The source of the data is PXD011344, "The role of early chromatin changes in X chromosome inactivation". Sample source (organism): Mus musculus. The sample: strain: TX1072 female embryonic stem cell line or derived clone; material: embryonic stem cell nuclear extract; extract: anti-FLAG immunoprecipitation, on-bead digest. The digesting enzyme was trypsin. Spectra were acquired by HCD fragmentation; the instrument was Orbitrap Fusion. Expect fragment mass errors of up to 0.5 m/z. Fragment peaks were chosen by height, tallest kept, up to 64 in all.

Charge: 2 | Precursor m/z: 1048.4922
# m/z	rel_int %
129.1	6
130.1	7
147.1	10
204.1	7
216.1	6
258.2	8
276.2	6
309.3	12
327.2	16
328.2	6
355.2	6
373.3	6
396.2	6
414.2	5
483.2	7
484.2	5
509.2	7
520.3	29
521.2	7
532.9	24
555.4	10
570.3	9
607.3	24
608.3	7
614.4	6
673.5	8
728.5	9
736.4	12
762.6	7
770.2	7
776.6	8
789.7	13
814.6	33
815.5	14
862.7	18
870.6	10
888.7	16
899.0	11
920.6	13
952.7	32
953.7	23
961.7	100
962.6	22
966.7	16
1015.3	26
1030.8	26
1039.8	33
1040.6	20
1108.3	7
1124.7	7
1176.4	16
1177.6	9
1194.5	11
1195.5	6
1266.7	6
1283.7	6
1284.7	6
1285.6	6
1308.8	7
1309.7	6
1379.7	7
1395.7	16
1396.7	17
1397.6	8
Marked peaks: 276.2 -> y2 +EK; 520.3 -> y4 +PF; 607.3 -> y5 +S; 736.4 -> y6 +E; 1194.5 -> y10; 1308.8 -> y11 +N; 1395.7 -> y12 +S; 862.7 -> y15++ +QSL; 961.7 -> y17++ +PT; 373.3 -> b4; 129.1 -> y1-H2O; 130.1 -> y1-NH3; 258.2 -> y2-H2O; 952.7 -> y17-H2O++; 355.2 -> b4-H2O; 483.2 -> b5-H2O; 570.3 -> b6-H2O; 673.5 -> a7; 147.1 -> y1 or a2; 1039.8 -> parent-H2O++; 521.2 -> y4 isotope; 608.3 -> y5 isotope; 1195.5 -> y10 isotope; 1309.7 -> y11 isotope; 1396.7 -> y12 isotope
Possible identities: {"SSPTQSLSNSNEKESPFEK": "99%"}
Modifications: none | Molecular formula: C87H138N24O36 | Calculated monoisotopic mass: 2094.9706 Da | Matched intensity: 46% | Backbone bonds with an ion: 9 of 18 | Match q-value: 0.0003 | From protein: Proliferation marker protein Ki-67 (Mki67, E9PVX6) | Position in protein: 212-230 | Species: Mus musculus